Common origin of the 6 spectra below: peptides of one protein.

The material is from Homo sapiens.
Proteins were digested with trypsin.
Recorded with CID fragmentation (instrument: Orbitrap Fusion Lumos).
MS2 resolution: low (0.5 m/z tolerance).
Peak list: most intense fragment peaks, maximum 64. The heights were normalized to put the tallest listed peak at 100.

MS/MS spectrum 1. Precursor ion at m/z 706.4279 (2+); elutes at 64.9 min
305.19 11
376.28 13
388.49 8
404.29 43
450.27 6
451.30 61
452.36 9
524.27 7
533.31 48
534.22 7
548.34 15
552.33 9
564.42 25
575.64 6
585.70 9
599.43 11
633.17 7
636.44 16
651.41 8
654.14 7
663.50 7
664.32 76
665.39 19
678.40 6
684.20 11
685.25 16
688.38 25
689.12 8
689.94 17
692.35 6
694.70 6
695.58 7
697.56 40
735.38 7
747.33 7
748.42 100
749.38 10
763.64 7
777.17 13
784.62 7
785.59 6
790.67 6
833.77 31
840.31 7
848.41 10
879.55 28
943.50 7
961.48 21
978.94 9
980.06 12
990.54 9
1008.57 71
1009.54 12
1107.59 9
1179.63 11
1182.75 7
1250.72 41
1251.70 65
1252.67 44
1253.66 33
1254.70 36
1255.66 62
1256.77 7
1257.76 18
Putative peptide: (+304.21)-VEMPSLK(+304.21) (confidence 0.99)
Peak annotations:
748.42 y(4)
664.32 b(3)
1008.57 y(6)
451.30 y(1)
533.31 b(2)
404.29 b(1)
697.56 prec-18(2+)
879.55 y(5)
564.42 y(2)
961.48 b(6)
665.39 b(3)+i
636.44 a(3)
376.28 a(1)
1009.54 y(6)+i
749.38 y(4)+i
848.41 b(5)
990.54 y(6)-18
452.36 y(1)+i
651.41 y(3)
534.22 b(2)+i
943.50 b(6)-18

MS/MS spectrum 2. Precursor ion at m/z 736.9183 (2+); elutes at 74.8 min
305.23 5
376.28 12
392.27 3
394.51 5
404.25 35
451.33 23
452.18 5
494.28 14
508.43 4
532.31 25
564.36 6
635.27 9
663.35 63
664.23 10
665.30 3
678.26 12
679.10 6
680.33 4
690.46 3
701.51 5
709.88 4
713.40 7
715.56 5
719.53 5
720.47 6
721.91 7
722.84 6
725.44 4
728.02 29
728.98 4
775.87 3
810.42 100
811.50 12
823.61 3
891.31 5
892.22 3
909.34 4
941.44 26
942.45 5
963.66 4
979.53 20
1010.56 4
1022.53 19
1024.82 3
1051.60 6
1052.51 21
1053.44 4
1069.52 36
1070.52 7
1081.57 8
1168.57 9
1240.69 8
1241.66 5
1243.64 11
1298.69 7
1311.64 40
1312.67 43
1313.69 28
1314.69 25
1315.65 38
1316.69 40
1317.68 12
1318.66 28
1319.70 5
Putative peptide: (+304.21)-VQMPC(+45.99)LK(+304.21) (confidence 0.99)
Peak annotations:
810.42 y(4)
663.35 b(3)
1069.52 y(6)
404.25 b(1)
728.02 prec-18(2+)
941.44 y(5)
532.31 b(2)
451.33 y(1)
1052.51 y(6)-17
1022.53 b(6)
376.28 a(1)
811.50 y(4)+i
664.23 b(3)+i
635.27 a(3)
1070.52 y(6)+i
713.40 y(3)
564.36 y(2)
1051.60 y(6)-18
452.18 y(1)+i
942.45 y(5)+i
891.31 b(5)-18
909.34 b(5)
1053.44 y(6)-17+i
892.22 b(5)-18+i

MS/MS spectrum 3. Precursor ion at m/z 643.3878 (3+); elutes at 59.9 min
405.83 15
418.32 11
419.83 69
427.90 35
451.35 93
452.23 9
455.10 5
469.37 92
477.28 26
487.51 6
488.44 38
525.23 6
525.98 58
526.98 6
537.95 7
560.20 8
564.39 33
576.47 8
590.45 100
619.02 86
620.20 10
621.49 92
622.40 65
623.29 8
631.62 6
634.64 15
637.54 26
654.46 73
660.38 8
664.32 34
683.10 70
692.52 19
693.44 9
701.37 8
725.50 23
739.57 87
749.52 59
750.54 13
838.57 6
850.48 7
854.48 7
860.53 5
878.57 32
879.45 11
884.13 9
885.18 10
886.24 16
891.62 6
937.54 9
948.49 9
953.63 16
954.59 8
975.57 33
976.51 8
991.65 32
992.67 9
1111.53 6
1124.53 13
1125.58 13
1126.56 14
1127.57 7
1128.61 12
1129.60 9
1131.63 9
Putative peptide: (+304.21)-LPEGHVLEGAGLK(+304.21) (confidence 0.99)
Peak annotations:
590.45 b(8)(2+)
451.35 y(1)
469.37 b(6)(2+)
621.49 y(3)
739.57 b(12)(2+)
619.02 b(9)(2+)
654.46 b(10)(2+)
683.10 b(11)(2+)
419.83 b(5)(2+)
749.52 y(5)
525.98 b(7)(2+)
564.39 y(2)
991.65 y(7)
878.57 y(6)
637.54 prec-18(3+)
692.52 y(4)
750.54 y(5)+i
879.45 y(6)+i
418.32 b(1)
992.67 y(7)+i
693.44 y(4)+i
452.23 y(1)+i
937.54 b(6)
701.37 b(4)
838.57 b(5)
860.53 y(6)-18

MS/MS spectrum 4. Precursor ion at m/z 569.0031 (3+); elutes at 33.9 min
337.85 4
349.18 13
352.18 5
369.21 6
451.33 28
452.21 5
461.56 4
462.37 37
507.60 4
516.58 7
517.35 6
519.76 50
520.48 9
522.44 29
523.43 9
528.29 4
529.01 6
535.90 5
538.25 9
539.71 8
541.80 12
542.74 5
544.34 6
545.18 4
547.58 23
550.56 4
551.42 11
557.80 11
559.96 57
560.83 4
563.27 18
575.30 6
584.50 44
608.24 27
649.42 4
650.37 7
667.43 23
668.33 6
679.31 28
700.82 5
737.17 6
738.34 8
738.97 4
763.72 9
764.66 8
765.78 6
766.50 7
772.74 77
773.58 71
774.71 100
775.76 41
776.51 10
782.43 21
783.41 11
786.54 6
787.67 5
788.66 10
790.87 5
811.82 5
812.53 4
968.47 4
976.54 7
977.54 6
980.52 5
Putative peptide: (+304.21)-K(+304.21)ADDESK(+304.21) (confidence 0.98)
Peak annotations:
519.76 b(4)(2+)
584.50 b(5)(2+)
462.37 b(3)(2+)
451.33 y(1)
667.43 y(3)
782.43 y(4)
563.27 prec-18(3+)
783.41 y(4)+i
538.25 y(2)
668.33 y(3)+i
452.21 y(1)+i
649.42 y(3)-18
968.47 y(6)

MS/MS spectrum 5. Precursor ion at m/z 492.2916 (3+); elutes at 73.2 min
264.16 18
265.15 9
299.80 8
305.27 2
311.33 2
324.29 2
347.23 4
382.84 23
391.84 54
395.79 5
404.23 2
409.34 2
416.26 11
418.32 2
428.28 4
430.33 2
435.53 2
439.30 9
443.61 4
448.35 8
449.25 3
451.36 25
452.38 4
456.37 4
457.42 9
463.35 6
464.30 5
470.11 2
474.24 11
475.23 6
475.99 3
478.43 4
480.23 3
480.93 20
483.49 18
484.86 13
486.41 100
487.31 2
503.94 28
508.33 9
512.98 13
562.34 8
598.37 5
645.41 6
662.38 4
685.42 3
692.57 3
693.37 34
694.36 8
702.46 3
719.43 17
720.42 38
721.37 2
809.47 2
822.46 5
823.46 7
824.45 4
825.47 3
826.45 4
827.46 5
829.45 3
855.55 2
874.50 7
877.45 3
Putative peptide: (+304.21)-LQM(+15.99)PSFK(+304.21) (confidence 0.95)
Peak annotations:
486.41 prec-18(3+)
391.84 y(4)(2+)
693.37 b(3)
503.94 b(6)-18(2+)
451.36 y(1)
382.84 y(4)-18(2+)
512.98 b(6)(2+)
439.30 b(5)(2+)
299.80 y(2)(2+)
694.36 b(3)+i
598.37 y(2)
452.38 y(1)+i
877.45 b(5)
685.42 y(3)
418.32 b(1)

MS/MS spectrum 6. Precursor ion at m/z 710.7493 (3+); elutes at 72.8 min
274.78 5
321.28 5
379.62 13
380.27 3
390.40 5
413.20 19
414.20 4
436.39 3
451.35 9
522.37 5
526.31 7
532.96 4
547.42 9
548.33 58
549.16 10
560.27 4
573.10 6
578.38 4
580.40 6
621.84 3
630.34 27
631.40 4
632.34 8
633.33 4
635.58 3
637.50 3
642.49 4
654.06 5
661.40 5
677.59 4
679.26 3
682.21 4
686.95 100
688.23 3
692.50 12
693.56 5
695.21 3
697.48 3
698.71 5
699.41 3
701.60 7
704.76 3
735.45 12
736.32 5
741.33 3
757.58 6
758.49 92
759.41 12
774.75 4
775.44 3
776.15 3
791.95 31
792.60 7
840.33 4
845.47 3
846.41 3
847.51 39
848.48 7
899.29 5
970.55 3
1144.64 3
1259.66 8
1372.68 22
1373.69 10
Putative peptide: (+304.21)-VEVSQPEADLPLPK(+304.21) (confidence 0.99)
Peak annotations:
686.95 b(10)(2+)
758.49 y(4)
548.33 y(2)
847.51 b(5)
791.95 b(12)(2+)
630.34 b(9)(2+)
1372.68 b(10)
379.62 y(4)(2+)
735.45 b(11)(2+)
759.41 y(4)+i
1373.69 b(10)+i
549.16 y(2)+i
451.35 y(1)
1259.66 b(9)
632.34 b(3)
848.48 b(5)+i
661.40 y(3)
274.78 y(2)(2+)
642.49 y(9)(2+)
436.39 y(5)(2+)
1144.64 b(8)

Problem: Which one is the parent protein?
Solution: Protein AHNAK2 (AHNAK2, Q8IVF2).